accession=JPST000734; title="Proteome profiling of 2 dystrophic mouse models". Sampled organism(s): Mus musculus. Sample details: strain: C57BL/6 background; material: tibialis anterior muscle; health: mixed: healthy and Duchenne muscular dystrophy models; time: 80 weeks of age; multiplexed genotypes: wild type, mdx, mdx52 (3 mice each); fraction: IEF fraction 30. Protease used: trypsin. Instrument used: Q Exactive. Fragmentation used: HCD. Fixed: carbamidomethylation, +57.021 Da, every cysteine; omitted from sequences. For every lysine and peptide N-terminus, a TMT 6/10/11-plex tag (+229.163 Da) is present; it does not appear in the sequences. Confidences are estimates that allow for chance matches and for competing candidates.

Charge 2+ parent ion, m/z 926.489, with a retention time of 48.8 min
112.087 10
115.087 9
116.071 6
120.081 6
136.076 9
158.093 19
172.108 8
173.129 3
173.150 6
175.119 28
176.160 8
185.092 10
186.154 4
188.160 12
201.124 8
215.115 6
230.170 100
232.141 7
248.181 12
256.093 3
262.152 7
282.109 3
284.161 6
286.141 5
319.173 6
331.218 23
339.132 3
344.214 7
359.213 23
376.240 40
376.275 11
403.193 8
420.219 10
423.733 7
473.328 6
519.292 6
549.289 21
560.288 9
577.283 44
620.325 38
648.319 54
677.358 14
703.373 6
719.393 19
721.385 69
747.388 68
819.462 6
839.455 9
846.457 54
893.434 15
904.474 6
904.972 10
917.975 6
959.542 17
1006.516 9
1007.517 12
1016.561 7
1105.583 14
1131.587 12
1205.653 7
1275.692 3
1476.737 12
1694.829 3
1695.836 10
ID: EW(diox)AVVLGDTTVTSGR
Estimated confidence: 0.90
Monoisotopic mass: 1850.9577 Da | Backbone bonds with an ion: 13 of 14 | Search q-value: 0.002 | Taxon: Mus musculus | Measured neutral mass: 1850.963 Da
Ions assigned: 112.087 [immonium R-NH3]; 158.093 [y1-NH3]; 173.129 [int(TV-CO)]; 175.119 [y1]; 201.124 [int(TV)]; 215.115 [y2-NH3]; 230.170 [intact tag]; 232.141 [y2]; 286.141 [int(LGD)]; 319.173 [y3]; 331.218 [a1]; 359.213 [b1]; 403.193 [y4-NH3]; 420.219 [y4]; 519.292 [y5]; 549.289 [a2]; 577.283 [b2]; 648.319 [b3]; 703.373 [y7-H2O]; 719.393 [a4]; 721.385 [y7]; 747.388 [b4]; 846.457 [b5]; 893.434 [y9]; 917.975 [prec-NH3^2]; 959.542 [b6]; 1006.516 [y10]; 1016.561 [b7]; 1105.583 [y11]; 1131.587 [b8]; 1275.692 [y13]; 1476.737 [y14-NH3]